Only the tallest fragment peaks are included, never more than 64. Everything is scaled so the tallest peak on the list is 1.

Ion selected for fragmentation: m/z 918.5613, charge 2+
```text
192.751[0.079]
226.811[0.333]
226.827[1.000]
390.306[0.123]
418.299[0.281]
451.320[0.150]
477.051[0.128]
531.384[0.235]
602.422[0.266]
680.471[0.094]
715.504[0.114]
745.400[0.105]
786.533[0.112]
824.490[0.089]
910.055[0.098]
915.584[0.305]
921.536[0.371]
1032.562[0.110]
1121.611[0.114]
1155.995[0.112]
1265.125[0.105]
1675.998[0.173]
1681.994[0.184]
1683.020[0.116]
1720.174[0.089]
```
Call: (+304.21)-LLALAEPTSNAK(+304.21) - 99%
PTMs: a TMTpro tag on the N-terminus and a TMTpro tag on K12; Elemental formula: C70[13C]14H144N16[15N]4O24; Calculated monoisotopic mass: 1835.1013 Da; Precursor mass error: +3.6 ppm; Matched intensity: 48%; Cleavages seen: 8 of 11; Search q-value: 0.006; Residues whose order the peaks leave open: T8-A11
Peak identities:
390.306: a1
418.299: b1
451.320: y1
531.384: b2
602.422: b3
715.504: b4
786.533: b5
824.490: y5
910.055: parent-NH3²⁺
915.584: b6
921.536: y6
1032.562: y7-H2O
1121.611: y8

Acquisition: The peptides come from proteins digested with trypsin. Acquisition instrument: Orbitrap Fusion Lumos.